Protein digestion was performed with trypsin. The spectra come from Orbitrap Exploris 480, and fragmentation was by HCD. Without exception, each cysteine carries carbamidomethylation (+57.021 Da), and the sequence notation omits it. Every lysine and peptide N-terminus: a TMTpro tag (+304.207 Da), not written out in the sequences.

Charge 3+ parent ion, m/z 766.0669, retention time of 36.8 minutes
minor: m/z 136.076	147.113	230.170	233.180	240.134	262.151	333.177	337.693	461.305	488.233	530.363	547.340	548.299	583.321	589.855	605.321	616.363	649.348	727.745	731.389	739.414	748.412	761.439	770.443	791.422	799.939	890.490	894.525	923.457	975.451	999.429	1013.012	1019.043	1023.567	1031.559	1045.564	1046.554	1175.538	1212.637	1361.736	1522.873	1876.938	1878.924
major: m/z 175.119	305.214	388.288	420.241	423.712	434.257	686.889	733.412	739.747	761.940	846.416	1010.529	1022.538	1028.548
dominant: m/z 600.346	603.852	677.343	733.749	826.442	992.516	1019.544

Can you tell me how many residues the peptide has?
15 residues long.

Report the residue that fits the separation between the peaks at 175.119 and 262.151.
gap=87.032; residue=serine (S); residue mass=87.032

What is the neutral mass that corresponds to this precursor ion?
Take the m/z, subtract 1.00728, multiply what remains by 3, and you get 2295.179 Da.

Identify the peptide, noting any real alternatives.
  DQEPKPS(+79.97)PEPAAVSR	99%

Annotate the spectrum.
  826.442 y8
  600.346 y6
  992.516 y10-H3PO4
  733.749 p-H3PO4+++ isotope
  603.852 b5++
  677.343 b3
  420.241 b1
  733.412 p-H3PO4+++
  686.889 b7-H3PO4++
  305.214 intact tag
  761.940 y12-H3PO4++ isotope
  175.119 y1
  761.439 y12-H3PO4++
  548.299 b2
  649.348 a3
  530.363 PK internal
  240.134 PAA internal
  799.939 b9-H3PO4++
  262.151 y2
  1876.938 y14
  583.321 y6-NH3

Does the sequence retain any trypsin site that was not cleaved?
Zero.

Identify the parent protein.
Zinc finger protein 703 (ZNF703, Q9H7S9), residues 246 to 260.